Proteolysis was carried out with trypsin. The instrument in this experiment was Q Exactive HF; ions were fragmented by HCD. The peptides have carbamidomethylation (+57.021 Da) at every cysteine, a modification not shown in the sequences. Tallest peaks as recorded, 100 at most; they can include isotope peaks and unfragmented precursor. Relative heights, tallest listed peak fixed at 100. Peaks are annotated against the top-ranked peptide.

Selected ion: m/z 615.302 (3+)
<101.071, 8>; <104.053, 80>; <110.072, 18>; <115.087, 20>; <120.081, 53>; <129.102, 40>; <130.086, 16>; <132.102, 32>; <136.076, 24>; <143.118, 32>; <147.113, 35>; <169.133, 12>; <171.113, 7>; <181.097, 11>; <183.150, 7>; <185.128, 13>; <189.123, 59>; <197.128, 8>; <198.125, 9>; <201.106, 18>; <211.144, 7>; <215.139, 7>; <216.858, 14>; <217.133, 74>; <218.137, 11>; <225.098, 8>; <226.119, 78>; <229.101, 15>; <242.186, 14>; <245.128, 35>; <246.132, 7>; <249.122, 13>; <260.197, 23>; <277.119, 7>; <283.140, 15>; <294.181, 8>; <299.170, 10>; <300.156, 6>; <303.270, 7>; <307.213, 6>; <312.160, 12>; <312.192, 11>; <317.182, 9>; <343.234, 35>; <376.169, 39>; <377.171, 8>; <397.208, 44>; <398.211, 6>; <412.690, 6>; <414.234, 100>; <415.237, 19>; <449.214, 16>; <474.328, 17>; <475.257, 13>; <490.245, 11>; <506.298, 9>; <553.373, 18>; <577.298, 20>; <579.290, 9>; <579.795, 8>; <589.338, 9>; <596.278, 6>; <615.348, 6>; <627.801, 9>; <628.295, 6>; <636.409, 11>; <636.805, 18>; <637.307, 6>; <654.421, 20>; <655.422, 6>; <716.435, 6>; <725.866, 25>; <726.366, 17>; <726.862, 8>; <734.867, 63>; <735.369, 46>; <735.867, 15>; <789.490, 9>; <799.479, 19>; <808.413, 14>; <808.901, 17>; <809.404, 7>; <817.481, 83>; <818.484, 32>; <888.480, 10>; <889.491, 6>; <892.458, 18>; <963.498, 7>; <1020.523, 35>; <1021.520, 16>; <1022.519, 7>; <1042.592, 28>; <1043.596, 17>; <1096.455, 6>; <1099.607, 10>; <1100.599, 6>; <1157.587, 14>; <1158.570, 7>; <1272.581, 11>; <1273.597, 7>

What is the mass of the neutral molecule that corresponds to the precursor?
The value is 1842.884 Da, the product of (m/z − 1.00728) and 3.

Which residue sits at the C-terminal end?
K (lysine).

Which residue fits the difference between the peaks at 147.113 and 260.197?
They sit 113.084 apart, and that matches leucine or isoleucine (L/I) (residue mass 113.084).

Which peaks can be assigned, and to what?
104.053 -> Imm-M | 734.867 -> y(14)++ | 120.081 -> Imm-F | 735.369 -> y(14)++ isotope | 129.102 -> y(1)-H2O | 376.169 -> b(3) | 1020.523 -> y(10) | 147.113 -> y(1) | 725.866 -> y(14)-H2O++ | 260.197 -> y(2) | 636.805 -> y(12)++ | 201.106 -> a(2) | 892.458 -> y(8) | 110.072 -> Imm-H | 726.366 -> y(14)-H2O++ isotope | 474.328 -> y(4) | 449.214 -> PVN[Deamidated]H internal | 1021.520 -> y(10) isotope | 130.086 -> y(1)-NH3 | 229.101 -> b(2) | 735.867 -> y(14)++ 2nd isotope | 808.413 -> y(15)++ | 242.186 -> y(2)-H2O | 1157.587 -> y(11) | 490.245 -> y(14)+++ | 579.290 -> y(11)++ | 627.801 -> y(12)-H2O++ | 377.171 -> b(3) isotope | 726.862 -> y(14)-H2O++ 2nd isotope | 579.795 -> y(11)++ isotope | 963.498 -> y(9) | 1022.519 -> y(10) 2nd isotope | 412.690 -> b(7)++ | 637.307 -> y(12)++ isotope

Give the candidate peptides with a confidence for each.
  MPFPVN[Deamidated]HGASSEDTLLK (confident)